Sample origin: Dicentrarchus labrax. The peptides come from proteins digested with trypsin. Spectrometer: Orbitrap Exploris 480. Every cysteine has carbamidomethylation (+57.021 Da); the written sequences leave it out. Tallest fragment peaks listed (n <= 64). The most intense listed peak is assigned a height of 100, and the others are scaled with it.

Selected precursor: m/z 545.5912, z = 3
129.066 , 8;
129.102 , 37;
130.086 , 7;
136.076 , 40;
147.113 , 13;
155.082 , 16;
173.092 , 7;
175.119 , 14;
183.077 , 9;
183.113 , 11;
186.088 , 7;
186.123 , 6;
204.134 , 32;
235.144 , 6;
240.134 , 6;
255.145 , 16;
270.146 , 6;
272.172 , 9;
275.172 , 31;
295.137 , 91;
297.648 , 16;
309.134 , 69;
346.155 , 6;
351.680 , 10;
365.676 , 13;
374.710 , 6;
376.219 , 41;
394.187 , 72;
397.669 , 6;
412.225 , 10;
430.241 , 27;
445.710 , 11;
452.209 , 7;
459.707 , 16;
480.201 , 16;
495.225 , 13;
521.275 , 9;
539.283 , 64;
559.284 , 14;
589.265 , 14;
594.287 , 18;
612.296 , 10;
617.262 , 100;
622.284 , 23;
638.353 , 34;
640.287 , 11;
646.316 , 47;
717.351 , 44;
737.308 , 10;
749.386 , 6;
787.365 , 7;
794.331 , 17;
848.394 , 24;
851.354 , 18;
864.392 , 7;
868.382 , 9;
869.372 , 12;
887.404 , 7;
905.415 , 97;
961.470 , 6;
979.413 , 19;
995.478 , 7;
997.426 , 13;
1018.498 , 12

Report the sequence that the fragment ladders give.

The precursor appears at m/z 545.5912 with charge 3+; its neutral mass is 1633.752 Da.

y ions, from the C-terminus, starting at water plus a proton (19.018):
y1 175.119: +156.101 = R
y2 272.172: +97.053 = P
y4 430.241: +158.069 = a gap that could be A + S, or G + T
y5 559.284: +129.043 = E
y6 646.316: +87.032 = S
y7 717.351: +71.035 = A
y8 848.394: +131.043 = M
y9 905.415: +57.021 = G
y10 1018.498: +113.083 = L/I
How far from the last y ion to MH+? 616.26 = a gap of unknown composition

Series: b; read from: N-terminus; start: a proton (1.007):
b ion 480.201: +479.194 = a gap of unknown composition
b ion 617.262: +137.061 = H
b ion 787.365: +170.103 = a gap that could be A + V, or G + L/I

Sequence with mass gaps: {479.194}HLGMASE{158.069}PR. Read L as L or I.

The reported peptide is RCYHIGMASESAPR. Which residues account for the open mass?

RC[Carbamidomethyl]Y weighs 479.195, for the gap of 479.194.
SA weighs 158.069, for the gap of 158.069.
Whole peptide: calculated 1633.745 Da, measured 1633.752.

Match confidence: 99%
Annotated peaks: 175.119 = y1 +R; 272.172 = y2 +P; 430.241 = y4 +SA; 559.284 = y5 +E; 646.316 = y6 +S; 717.351 = y7 +A; 848.394 = y8 +M; 905.415 = y9 +G; 1018.498 = y10 +I; 480.201 = b3 +RCY; 617.262 = b4 +H; 309.134 = b4 2+; 365.676 = b5 2+ +I; 787.365 = b6 +G; 394.187 = b6 2+; 459.707 = b7 2+ +M; 495.225 = b8 2+ +A; 255.145 = y2-NH3; 412.225 = y4-H2O; 887.404 = y9-H2O; 452.209 = a3; 589.265 = a4; 136.076 = imm Y